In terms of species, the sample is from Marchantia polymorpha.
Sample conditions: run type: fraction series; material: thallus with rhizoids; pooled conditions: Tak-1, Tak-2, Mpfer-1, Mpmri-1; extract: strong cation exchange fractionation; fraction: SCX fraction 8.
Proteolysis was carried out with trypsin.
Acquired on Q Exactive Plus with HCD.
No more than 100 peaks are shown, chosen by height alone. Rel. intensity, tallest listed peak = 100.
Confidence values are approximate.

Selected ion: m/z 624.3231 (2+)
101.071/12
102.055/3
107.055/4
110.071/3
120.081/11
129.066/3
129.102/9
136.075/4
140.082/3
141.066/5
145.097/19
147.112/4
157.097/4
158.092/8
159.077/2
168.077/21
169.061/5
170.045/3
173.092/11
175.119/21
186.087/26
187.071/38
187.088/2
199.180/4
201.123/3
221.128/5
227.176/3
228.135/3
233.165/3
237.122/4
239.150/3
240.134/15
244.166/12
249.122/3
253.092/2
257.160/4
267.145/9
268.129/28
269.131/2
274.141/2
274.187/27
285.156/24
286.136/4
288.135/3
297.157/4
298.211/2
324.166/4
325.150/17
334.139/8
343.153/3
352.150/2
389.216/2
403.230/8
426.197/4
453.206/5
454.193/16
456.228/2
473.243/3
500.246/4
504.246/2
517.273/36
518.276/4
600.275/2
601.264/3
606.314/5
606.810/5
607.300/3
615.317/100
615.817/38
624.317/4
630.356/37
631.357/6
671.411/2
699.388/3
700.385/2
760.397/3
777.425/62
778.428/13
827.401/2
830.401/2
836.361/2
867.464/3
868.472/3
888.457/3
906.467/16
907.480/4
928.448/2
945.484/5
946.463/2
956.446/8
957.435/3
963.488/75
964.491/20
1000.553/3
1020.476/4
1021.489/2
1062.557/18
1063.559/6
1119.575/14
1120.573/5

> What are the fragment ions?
{"175.119": "y1", "274.187": "y2", "403.230": "y3", "517.273": "y4", "630.356": "y5", "777.425": "y6", "389.216": "y6++", "906.467": "y7", "963.488": "y8", "1062.557": "y9", "1119.575": "y10", "186.087": "b2", "285.156": "b3", "500.246": "y4-NH3", "760.397": "y6-NH3", "888.457": "y7-H2O", "945.484": "y8-H2O", "946.463": "y8-NH3", "473.243": "y8-H2O++", "168.077": "b2-H2O", "169.061": "b2-NH3", "267.145": "b3-H2O", "268.129": "b3-NH3", "324.166": "b4-H2O", "325.150": "b4-NH3", "453.206": "b5-H2O", "454.193": "b5-NH3", "600.275": "b6-H2O", "601.264": "b6-NH3", "827.401": "b8-H2O", "956.446": "b9-H2O", "957.435": "b9-NH3", "101.071": "a1", "158.092": "a2", "257.160": "a3", "615.317": "precursor-H2O++", "129.102": "internal GV-CO", "157.097": "internal GV", "159.077": "internal GE-CO", "187.071": "internal GE", "228.135": "internal LN", "334.139": "internal GEF", "504.246": "internal EFLN", "102.055": "imm E", "120.081": "imm F", "187.088": "b2 13C", "269.131": "b3-NH3 13C", "518.276": "y4 13C", "615.817": "precursor-H2O++ 13C", "631.357": "y5 13C", "778.428": "y6 13C", "964.491": "y8 13C", "1063.559": "y9 13C", "1120.573": "y10 13C"}

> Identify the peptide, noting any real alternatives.
QGVGEFLNEVR
Probability: 0.99

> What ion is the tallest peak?
The ion precursor-H2O++ accounts for m/z 615.317: the whole peptide after loss of water.

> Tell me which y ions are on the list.
y1, y2, y3, y4, y5, y6, y7, y8, y9 and y10.

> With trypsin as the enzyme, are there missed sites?
None were missed.